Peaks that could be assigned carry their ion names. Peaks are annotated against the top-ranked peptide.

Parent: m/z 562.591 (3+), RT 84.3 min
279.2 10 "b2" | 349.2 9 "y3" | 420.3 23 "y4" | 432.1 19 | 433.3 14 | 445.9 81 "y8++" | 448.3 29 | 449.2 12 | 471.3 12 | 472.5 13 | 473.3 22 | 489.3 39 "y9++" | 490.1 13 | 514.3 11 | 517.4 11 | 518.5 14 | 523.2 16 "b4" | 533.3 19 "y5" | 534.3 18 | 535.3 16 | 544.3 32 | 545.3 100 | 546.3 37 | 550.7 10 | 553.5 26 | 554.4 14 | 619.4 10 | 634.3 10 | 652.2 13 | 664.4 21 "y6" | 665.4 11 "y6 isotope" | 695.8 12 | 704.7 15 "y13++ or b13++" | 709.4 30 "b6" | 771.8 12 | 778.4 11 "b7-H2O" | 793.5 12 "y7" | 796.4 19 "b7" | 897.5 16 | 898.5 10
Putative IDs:
#1 YDMIADSPEMIAAMK	99%
Formula: C72H116N16O24S3
Theoretical neutral mass: 1684.7511 Da
Bonds covered: 9 of 14
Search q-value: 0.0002
Protein: Aha1 domain protein (MXAN_2836, Q1D8H6)
Protein positions: 57-71
Neutral mass: 1684.751 Da
Residues the ladder does not order: Y1-D2, M3-I4, A5-D6, A13-K15

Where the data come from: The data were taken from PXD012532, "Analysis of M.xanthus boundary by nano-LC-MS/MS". Source organism: Myxococcus xanthus DK 1622. The sample: strain: DK1622; material: colony cells from interaction zone; medium: CTT agar (1.5%); pairing: wild type with wild type (non-boundary); genotype: wild type. The peptides come from proteins digested with trypsin. Acquisition details: instrument LTQ Orbitrap Velos, fragmentation CID. Fragment masses are of low resolution, good to about 0.5 m/z.